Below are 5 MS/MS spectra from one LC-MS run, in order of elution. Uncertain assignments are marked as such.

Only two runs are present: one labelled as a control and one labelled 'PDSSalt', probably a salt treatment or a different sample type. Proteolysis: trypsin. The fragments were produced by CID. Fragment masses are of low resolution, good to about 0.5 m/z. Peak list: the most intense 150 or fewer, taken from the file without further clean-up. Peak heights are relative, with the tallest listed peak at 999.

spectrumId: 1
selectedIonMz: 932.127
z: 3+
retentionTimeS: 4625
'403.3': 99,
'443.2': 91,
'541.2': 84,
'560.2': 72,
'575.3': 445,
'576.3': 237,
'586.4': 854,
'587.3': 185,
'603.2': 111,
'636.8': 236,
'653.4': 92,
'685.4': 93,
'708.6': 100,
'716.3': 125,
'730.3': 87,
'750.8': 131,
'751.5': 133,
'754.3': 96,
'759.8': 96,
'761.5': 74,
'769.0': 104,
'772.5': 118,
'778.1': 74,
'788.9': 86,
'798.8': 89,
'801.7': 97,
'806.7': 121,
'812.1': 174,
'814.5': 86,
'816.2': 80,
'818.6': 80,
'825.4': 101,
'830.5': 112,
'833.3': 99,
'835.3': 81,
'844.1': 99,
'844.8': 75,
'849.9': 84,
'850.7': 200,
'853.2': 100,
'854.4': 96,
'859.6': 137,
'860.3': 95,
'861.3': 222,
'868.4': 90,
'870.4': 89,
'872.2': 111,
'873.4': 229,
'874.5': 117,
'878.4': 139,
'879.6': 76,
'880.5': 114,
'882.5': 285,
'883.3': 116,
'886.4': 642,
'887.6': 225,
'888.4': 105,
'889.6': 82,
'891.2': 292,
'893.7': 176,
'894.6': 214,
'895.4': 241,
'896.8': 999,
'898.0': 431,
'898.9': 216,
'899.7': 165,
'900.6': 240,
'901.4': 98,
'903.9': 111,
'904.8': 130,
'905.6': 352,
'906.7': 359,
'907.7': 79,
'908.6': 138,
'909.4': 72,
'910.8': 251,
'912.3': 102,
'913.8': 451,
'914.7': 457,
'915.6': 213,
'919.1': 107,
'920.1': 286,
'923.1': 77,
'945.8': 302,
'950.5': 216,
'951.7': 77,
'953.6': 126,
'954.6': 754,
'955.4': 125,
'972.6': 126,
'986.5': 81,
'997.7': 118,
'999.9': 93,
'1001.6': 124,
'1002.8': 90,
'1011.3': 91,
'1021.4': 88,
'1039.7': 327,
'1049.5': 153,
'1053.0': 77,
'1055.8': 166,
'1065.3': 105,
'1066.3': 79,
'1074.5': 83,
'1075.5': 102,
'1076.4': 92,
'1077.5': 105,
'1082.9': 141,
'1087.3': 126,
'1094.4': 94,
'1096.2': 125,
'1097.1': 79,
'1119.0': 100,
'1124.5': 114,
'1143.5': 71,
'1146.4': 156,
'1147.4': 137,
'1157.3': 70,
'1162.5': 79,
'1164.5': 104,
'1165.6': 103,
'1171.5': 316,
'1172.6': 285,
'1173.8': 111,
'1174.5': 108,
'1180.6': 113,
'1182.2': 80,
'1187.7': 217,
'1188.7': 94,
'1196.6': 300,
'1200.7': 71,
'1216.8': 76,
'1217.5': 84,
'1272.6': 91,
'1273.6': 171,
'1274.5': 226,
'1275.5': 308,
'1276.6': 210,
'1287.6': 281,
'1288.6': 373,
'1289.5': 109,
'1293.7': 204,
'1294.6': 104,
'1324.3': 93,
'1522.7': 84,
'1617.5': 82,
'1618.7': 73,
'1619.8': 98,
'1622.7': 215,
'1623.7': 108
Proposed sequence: TGM[Oxidation]ALILGIYDEPMTPGQC[Carbamidomethyl]NLVVER via the M+1 peak
Probability correct: 0.75
Interpreted peaks: 586.4 y10^2+, 954.6 y16^2+, 886.4 b9, 1039.7 y18^2+, 1171.5 y10, 1172.6 y10 M+1, 1622.7 b15, 1293.7 b12, 812.1 b15^2+, 1049.5 b10, 750.8 y13^2+, 1096.2 y19^2+, 716.3 b7, 603.2 b6, 1623.7 b15 M+1, 1164.5 b11, 1294.6 b12 M+1, 403.3 y3, 1272.6 y11, 1011.3 y17^2+, 1074.5 y9, 761.5 b14^2+

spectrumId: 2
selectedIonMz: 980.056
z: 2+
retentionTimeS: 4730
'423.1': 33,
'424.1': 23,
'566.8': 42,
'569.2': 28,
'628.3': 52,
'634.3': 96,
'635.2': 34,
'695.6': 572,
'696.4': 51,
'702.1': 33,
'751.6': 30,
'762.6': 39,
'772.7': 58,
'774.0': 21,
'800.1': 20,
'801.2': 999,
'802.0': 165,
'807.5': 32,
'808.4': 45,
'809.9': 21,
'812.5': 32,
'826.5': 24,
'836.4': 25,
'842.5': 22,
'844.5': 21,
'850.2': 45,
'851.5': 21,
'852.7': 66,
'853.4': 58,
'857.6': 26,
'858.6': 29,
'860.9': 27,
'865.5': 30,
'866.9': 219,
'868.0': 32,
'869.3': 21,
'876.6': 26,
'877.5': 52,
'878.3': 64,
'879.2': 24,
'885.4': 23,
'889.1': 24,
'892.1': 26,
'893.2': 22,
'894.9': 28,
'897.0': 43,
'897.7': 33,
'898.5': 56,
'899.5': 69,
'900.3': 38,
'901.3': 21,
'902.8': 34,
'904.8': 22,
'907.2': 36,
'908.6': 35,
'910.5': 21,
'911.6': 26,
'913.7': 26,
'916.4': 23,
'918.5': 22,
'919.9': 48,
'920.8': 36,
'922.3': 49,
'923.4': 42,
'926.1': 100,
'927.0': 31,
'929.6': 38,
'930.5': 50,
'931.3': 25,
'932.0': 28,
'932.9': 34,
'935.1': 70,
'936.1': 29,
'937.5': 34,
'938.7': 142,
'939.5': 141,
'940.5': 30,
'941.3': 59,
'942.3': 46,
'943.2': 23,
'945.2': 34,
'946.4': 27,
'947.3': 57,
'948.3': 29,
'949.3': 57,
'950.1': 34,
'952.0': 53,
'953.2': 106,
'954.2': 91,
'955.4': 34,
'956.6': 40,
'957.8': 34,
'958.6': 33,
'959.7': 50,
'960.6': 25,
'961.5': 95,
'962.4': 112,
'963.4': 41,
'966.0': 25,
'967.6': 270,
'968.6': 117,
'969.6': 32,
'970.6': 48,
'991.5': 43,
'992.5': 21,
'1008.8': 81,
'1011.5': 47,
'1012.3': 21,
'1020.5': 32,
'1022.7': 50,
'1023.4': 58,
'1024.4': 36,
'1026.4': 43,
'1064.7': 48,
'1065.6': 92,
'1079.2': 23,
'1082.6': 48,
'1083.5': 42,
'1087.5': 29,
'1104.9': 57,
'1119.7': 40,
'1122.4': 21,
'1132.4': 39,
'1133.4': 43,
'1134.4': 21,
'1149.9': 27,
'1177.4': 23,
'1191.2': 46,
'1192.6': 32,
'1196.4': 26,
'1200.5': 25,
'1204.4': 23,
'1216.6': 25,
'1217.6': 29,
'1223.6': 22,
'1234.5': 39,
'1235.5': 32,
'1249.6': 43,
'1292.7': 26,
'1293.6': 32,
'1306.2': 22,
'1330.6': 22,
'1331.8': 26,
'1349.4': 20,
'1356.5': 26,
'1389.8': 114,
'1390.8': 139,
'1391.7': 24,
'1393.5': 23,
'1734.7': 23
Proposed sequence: ILMPNPPIDPELPAISIK via the M+1 peak
Probability correct: 0.70
Interpreted peaks: 801.2 y15^2+, 695.6 y13^2+, 967.6 y9, 866.9 y16^2+, 968.6 y9 M+1, 1389.8 y13, 1065.6 y10-NH3, 628.3 y6, 1082.6 y10, 991.5 b9, 858.6 b8-H2O, 1217.6 b11, 569.2 b5, 876.6 b8, 1292.7 y12, 992.5 b9 M+1

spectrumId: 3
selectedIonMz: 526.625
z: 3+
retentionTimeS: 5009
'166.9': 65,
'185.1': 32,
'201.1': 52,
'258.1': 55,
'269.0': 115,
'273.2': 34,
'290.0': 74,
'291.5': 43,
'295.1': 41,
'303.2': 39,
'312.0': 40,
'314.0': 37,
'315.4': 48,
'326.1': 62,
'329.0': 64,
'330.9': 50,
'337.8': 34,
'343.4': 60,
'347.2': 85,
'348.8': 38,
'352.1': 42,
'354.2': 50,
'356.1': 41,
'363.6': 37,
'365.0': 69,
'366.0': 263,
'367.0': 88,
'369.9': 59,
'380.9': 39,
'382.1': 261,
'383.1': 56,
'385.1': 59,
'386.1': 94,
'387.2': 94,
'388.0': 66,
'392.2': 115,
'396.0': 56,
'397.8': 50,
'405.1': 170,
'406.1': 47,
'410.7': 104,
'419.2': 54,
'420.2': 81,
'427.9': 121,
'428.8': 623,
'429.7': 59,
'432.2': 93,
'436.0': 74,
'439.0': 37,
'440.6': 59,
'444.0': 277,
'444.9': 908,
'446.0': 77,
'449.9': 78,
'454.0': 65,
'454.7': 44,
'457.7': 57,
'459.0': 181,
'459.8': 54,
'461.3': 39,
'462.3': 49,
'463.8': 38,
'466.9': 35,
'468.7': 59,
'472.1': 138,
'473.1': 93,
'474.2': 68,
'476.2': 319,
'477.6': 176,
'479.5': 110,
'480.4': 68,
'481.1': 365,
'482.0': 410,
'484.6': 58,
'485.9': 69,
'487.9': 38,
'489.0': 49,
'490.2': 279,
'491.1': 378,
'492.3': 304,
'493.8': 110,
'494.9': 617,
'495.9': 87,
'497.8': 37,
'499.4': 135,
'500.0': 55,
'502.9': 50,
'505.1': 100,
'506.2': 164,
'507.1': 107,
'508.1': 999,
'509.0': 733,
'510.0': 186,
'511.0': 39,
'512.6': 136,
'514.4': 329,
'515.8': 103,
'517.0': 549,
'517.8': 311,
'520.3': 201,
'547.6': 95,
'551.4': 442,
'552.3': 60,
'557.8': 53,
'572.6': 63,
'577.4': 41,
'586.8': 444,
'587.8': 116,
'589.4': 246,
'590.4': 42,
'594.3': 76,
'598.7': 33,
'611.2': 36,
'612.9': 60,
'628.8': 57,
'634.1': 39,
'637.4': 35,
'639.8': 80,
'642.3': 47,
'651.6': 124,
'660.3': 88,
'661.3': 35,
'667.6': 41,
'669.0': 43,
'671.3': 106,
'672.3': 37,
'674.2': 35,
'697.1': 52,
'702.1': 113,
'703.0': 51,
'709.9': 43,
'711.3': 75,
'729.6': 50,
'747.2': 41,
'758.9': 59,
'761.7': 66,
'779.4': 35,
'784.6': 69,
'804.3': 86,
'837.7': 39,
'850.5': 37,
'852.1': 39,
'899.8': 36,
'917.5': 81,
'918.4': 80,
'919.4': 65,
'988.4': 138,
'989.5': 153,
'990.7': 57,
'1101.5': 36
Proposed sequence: LAEYDVLLALAETR via the M+1 peak
Probability correct: 0.90
Explained intensity: 17% | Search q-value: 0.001
Interpreted peaks: 494.9 b9^2+, 586.8 b11^2+, 476.2 y4, 444.0 y8^2+, 589.4 y5, 405.1 y3, 988.4 b9, 651.6 b12^2+, 702.1 b13^2+, 493.8 y9^2+, 387.2 y7^2+ or y3-H2O, 660.3 y6, 804.3 b7, 917.5 b8, 406.1 y3 M+1, 590.4 y5 M+1, 661.3 y6 M+1, 185.1 b2

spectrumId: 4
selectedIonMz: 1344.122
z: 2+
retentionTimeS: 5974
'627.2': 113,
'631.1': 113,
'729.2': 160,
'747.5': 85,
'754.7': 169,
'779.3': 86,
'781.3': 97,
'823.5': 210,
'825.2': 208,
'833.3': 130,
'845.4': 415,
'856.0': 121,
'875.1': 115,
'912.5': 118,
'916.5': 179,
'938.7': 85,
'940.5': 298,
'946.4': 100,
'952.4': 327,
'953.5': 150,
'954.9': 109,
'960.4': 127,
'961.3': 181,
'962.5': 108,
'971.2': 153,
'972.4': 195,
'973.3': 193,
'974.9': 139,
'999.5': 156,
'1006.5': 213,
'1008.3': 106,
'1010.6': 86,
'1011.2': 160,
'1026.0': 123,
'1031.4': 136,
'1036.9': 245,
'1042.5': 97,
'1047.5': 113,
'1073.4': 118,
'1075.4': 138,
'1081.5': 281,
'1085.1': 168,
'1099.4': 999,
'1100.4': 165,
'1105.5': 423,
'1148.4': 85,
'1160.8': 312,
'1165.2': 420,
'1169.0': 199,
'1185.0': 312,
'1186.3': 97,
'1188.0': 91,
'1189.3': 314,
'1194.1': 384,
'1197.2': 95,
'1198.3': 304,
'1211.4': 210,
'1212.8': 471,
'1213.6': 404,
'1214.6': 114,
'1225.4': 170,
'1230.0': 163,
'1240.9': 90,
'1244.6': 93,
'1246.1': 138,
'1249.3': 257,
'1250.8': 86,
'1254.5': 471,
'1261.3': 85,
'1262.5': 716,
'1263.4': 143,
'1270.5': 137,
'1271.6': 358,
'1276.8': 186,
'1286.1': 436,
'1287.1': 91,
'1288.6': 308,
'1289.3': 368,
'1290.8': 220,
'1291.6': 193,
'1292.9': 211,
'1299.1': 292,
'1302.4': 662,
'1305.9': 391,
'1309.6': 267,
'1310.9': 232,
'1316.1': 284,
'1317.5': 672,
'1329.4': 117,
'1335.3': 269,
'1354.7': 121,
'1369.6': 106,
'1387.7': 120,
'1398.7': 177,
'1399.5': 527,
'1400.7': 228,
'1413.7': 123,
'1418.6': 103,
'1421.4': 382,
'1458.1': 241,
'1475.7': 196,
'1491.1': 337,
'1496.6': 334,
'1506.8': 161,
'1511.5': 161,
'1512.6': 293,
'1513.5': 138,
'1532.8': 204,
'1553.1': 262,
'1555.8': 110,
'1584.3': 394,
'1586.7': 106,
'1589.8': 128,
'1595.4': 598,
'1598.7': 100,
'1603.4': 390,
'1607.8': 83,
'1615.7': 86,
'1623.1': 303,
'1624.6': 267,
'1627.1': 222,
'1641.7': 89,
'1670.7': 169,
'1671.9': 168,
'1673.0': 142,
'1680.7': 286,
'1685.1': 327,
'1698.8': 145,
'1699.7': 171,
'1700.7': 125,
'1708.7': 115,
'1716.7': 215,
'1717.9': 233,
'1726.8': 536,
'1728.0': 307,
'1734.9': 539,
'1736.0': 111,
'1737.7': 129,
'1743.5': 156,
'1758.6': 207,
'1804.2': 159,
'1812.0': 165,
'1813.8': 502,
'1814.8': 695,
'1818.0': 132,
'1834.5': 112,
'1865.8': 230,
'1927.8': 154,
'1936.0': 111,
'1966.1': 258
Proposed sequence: DLDSAEELSSQLGELFEEDQLYR via the M+1 peak
Probability correct: 0.90
Explained intensity: 19% | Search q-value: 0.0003
Interpreted peaks: 1099.4 y8, 1814.8 y15 M+1, 1734.9 b16, 1726.8 y14, 1813.8 y15, 1212.8 y9, 1286.1 y22^2+, 1213.6 y9 M+1, 952.4 y7, 1288.6 b12, 1081.5 y8-H2O, 823.5 y6, 1398.7 y11, 1100.4 y8 M+1, 953.5 y7 M+1, 960.4 b9, 1047.5 b10, 1736.0 b16 M+1

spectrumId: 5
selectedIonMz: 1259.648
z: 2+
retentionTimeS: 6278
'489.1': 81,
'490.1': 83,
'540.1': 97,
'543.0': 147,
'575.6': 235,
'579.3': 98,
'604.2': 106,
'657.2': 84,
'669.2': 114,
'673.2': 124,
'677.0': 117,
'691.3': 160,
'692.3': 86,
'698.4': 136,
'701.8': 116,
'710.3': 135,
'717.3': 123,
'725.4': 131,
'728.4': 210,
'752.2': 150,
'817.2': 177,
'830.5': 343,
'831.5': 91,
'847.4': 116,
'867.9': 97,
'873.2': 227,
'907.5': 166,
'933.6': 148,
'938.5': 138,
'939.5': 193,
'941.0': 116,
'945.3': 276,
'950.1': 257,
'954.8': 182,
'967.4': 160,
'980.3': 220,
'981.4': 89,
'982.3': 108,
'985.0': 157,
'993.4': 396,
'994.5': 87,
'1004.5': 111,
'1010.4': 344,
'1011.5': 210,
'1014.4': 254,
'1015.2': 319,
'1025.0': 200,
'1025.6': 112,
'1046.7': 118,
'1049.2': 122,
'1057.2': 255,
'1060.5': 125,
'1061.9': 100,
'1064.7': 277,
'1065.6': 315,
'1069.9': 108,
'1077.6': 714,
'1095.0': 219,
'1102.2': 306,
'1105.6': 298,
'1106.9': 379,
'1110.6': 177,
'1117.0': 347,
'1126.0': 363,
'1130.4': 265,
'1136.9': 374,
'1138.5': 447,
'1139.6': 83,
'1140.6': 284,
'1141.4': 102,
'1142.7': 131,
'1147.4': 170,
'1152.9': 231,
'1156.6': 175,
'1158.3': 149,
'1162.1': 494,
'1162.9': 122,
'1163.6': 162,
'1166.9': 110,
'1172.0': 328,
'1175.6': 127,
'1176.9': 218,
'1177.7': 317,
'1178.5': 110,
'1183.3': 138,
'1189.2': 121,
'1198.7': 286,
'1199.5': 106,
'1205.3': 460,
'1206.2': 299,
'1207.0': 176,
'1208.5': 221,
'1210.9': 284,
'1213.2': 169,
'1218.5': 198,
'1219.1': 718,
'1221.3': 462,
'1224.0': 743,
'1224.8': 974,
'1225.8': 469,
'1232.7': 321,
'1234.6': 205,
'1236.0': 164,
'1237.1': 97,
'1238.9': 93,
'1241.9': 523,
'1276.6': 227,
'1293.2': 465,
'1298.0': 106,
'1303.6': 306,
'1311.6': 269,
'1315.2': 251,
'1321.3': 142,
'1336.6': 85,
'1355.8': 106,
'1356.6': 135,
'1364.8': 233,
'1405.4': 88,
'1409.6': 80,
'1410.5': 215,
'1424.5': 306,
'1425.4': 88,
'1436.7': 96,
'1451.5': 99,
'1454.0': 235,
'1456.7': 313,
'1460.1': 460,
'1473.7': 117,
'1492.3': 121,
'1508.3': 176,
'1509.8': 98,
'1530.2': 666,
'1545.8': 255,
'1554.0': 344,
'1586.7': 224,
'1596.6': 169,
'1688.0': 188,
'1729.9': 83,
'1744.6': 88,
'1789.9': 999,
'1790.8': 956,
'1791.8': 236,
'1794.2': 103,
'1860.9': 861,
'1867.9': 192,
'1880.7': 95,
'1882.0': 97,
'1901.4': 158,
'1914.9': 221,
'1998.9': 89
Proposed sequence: AAGEIGSAAPEEASLVAYLIDAVSGR via the M+1 peak
Probability correct: 0.75
Interpreted peaks: 1789.9 y17, 1790.8 y17 M+1, 1860.9 y18, 1224.0 y25^2+, 993.4 y9, 1010.4 y20^2+, 830.5 y8, 1065.6 b12-H2O, 1064.7 y10, 1276.6 y12, 728.4 b9, 1163.6 y11, 710.3 b9-H2O, 717.3 y7, 604.2 y6, 831.5 y8 M+1, 994.5 y9 M+1, 1336.6 b15-H2O, 657.2 b8, 489.1 y5